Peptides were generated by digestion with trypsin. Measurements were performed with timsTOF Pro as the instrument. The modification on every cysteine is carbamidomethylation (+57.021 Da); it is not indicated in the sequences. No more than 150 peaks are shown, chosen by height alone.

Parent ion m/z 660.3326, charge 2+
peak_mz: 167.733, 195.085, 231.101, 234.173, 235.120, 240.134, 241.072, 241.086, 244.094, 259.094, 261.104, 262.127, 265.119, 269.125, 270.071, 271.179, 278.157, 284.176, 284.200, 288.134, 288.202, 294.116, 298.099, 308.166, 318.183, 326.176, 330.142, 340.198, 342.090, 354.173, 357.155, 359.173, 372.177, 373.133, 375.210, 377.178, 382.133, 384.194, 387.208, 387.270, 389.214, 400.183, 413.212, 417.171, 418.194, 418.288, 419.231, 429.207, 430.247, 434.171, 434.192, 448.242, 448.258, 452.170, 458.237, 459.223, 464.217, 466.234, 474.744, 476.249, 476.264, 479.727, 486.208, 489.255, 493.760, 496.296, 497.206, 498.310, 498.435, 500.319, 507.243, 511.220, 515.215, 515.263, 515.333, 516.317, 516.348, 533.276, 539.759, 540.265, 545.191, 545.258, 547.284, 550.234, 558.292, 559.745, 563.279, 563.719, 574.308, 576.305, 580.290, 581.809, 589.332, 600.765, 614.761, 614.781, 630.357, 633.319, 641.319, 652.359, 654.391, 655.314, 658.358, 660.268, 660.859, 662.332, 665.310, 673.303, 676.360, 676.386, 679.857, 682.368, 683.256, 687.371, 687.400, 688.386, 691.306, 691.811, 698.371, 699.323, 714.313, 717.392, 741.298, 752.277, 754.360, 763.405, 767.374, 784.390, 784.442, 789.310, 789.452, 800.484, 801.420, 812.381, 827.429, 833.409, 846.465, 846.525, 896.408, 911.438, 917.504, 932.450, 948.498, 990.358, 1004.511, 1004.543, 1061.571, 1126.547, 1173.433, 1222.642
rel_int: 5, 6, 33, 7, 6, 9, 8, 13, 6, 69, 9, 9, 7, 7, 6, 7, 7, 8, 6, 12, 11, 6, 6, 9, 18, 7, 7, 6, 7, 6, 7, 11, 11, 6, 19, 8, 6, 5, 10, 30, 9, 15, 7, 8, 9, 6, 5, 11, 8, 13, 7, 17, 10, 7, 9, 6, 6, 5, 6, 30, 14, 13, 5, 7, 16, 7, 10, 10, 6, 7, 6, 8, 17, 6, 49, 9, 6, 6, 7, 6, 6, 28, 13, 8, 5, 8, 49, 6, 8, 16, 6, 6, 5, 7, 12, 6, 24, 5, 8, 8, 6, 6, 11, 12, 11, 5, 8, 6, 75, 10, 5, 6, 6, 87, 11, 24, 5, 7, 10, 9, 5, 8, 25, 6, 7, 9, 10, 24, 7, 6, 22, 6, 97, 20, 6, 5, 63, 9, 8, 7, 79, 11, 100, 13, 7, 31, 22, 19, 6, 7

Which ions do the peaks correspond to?
288.202 (y2); 387.270 (y3); 515.333 (y4); 630.357 (y5); 687.371 (y6); 801.420 (y7); 948.498 (y8); 474.744 (y8(2+)); 1061.571 (y9); 259.094 (b2); 372.177 (b3); 271.179 (y2-NH3); 498.310 (y4-NH3); 784.390 (y7-NH3); 466.234 (y8-NH3(2+)); 241.086 (b2-H2O); 354.173 (b3-H2O); 231.101 (a2); 400.183 (GDQV internal)

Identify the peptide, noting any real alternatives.
EELFNGDQVLR [0.99]

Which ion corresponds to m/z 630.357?
The signal at m/z 630.357 is annotated y5: the last 5 residues (DQVLR), charge 1+.

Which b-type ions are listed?
b2 and b3.

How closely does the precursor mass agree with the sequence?
Expected m/z 660.3331; deviation -0.8 ppm.